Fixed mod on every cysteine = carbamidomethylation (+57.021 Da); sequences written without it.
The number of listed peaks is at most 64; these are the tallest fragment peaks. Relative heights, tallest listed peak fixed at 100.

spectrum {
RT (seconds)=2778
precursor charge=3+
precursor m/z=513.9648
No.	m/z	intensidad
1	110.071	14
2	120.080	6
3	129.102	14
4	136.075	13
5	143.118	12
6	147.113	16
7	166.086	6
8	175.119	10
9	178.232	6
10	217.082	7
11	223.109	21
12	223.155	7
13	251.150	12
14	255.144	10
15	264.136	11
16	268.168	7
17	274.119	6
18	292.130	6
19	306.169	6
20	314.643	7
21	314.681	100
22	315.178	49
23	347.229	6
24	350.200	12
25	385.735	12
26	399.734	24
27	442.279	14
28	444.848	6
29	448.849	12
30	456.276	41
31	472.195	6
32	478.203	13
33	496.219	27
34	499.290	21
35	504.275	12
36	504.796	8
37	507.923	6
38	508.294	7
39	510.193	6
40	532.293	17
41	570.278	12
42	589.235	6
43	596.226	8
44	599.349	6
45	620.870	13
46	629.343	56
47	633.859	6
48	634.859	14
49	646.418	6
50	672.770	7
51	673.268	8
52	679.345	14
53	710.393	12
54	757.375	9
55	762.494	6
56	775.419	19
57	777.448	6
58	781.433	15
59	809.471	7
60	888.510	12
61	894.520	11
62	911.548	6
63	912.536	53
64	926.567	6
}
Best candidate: TRRVDAVIPPYPR
Est. probability: 99%
Alternative assignments: none found
Elemental formula: C69H114N22O18
Calculated mass: 1538.8681 Da
Mass error: +2.9 ppm
Bonds covered: 7 of 12
Order not shown by the fragments: T1-D5, P10-Y11
Marked peaks: 136.075 is immonium Y, 175.119 is y1, 255.144 is y2-NH3, 306.169 is b5-NH3(2+), 314.681 is b5(2+), 315.178 is y5(2+), 350.200 is b6(2+), 399.734 is b7(2+), 456.276 is b8(2+), 504.796 is b9(2+), 508.294 is parent-NH3(3+), 532.293 is y4, 629.343 is y5, 634.859 is b11(2+), 781.433 is b7-NH3, 894.520 is b8-NH3, 911.548 is b8, 912.536 is y8

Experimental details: Digestion of the proteins employed trypsin. How were the spectra acquired? On Orbitrap Fusion Lumos, using HCD.